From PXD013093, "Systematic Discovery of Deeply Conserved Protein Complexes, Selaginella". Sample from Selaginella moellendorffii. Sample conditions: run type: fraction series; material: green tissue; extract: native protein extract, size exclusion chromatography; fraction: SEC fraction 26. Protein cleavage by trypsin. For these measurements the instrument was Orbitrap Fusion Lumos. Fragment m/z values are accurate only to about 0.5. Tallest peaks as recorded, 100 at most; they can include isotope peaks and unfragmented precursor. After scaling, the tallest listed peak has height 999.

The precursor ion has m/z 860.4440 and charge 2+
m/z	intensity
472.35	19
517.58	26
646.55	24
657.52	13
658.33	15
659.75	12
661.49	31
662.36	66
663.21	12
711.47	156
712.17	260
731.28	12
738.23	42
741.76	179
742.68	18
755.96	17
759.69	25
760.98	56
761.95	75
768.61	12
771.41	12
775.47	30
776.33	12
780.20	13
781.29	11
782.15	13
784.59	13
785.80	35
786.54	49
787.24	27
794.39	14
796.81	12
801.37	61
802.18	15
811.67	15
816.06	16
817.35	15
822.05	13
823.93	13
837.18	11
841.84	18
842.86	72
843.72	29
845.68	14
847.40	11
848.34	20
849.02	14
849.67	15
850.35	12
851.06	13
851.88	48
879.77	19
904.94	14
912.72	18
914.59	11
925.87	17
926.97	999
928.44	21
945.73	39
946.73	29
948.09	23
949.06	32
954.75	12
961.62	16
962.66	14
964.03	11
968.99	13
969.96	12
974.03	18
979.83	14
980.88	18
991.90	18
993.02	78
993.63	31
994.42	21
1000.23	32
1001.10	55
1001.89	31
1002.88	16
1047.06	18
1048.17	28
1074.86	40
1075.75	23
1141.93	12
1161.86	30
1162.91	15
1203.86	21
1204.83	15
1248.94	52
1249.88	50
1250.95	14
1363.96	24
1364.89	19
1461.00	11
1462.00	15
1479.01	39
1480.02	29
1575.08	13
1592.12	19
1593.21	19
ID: KLDDSSEWIESLGIK (0.90)
Chemical formula: C76H122N18O27 | Mass error: +0.4 ppm | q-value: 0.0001 | Measured neutral mass: 1718.873 Da | Stretches of unproven order: K1-L2, S6-E7, I9-E10, S11-K15
Peak annotations:
mz,ion
517.58,y5
759.69,y7
945.73,y8
1161.86,y10
1248.94,y11
1363.96,y12
1479.01,y13
775.47,b7
1203.86,b10
741.76,y7-18
851.88,parent-18^2+
776.33,b7 M+1
946.73,y8 M+1
1162.91,y10 M+1
1204.83,b10 M+1
1249.88,y11 M+1
1364.89,y12 M+1
1480.02,y13 M+1